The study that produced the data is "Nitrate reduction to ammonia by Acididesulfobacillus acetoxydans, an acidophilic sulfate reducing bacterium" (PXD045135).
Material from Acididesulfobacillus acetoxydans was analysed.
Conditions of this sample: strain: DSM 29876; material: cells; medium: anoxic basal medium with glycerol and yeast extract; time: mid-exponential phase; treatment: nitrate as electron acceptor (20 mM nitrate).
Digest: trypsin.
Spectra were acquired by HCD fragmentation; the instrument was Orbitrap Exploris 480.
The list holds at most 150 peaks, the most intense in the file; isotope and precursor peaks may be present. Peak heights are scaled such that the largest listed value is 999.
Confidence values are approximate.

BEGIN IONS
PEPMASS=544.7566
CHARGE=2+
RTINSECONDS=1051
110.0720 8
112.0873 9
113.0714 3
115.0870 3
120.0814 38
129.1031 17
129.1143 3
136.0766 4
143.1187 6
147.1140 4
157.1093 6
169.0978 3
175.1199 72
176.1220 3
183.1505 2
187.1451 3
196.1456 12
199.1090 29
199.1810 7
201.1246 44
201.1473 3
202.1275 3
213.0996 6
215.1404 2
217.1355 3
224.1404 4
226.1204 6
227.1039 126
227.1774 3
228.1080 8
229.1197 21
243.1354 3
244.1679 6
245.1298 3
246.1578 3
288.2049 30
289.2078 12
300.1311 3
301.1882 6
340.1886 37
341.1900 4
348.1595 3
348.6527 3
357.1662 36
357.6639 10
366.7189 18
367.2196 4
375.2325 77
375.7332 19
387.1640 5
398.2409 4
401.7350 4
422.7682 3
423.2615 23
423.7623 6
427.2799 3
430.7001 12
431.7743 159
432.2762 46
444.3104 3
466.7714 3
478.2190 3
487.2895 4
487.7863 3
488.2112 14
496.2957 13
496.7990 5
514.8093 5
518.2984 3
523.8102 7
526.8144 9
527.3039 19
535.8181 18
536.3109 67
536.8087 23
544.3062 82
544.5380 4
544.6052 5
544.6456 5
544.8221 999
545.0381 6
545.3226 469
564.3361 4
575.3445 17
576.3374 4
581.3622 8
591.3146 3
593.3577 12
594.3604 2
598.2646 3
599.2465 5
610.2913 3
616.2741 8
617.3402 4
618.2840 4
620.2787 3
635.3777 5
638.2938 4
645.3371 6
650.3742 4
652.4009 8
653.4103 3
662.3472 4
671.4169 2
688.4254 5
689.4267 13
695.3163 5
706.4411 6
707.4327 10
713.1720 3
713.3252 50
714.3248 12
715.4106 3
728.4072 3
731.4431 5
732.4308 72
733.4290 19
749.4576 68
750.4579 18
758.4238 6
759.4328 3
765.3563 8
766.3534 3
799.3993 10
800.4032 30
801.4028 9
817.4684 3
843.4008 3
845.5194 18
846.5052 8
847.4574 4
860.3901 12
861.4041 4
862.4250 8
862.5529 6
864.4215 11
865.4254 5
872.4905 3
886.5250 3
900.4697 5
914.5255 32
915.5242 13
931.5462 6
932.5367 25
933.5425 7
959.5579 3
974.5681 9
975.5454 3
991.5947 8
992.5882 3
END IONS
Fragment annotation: 213.0996 (y2), 300.1311 (y3), 387.1640 (y4), 488.2112 (y5), 616.2741 (y6), 713.3252 (y7), 357.1662 (y7++), 860.3901 (y8), 430.7001 (y8++), 229.1197 (b2), 598.2646 (y6-H2O), 599.2465 (y6-NH3), 695.3163 (y7-H2O), 348.1595 (y7-H2O++), 348.6527 (y7-NH3++), 201.1246 (a2), 110.0720 (H immonium), 120.0814 (F immonium), 202.1275 (a2 iso1), 714.3248 (y7 iso1)
Best candidate: DIFPQTSSHG (prob. 0.99)
Monoisotopic mass: 1087.4934 Da
Matched intensity: 8%
Bonds covered: 7 of 9
Organism: Acididesulfobacillus acetoxydans
Observed mass: 1087.499 Da
Order not fixed by the main ion series: D1-I2, H9-G10